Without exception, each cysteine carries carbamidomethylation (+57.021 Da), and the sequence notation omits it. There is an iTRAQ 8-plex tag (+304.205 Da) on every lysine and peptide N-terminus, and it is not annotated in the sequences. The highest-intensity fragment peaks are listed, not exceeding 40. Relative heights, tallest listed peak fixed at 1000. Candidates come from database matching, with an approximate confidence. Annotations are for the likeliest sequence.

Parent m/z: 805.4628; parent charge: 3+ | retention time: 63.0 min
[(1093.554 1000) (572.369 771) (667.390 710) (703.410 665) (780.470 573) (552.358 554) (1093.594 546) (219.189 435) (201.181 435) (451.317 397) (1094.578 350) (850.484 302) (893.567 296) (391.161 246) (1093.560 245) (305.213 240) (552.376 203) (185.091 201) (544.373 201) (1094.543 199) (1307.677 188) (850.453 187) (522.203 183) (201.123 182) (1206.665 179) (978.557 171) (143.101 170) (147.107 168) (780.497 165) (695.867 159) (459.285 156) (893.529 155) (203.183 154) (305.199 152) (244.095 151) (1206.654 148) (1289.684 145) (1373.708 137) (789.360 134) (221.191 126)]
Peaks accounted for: 451.317 = y1, 552.358 = y2, 667.390 = y3, 780.470 = y4, 893.567 = y5, 459.285 = b2, 572.369 = b3, 703.410 = b4, 850.484 = b5, 978.557 = b6, 1093.560 = b7, 1206.654 = b8, 1307.677 = b9, 1289.684 = b9-H2O, 544.373 = a3, 391.161 = FQD internal, 522.203 = MFQD internal, 305.213 = tag ion
Proposed sequence: PGIMFQDITTLLLDTK
Reliability: near certain, 99%
Mods: only the fixed ones; Explained intensity: 53%; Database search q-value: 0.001; Order not shown by the fragments: P1-G2, T10-L11

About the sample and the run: The sample comes from Arachis hypogaea. Recorded for this sample: run type: fraction series; material: shell; extract: high-pH reversed-phase peptide fraction; itraq channels: mixed treatment conditions. Cleavage enzyme: trypsin. Source instrument: TripleTOF 5600.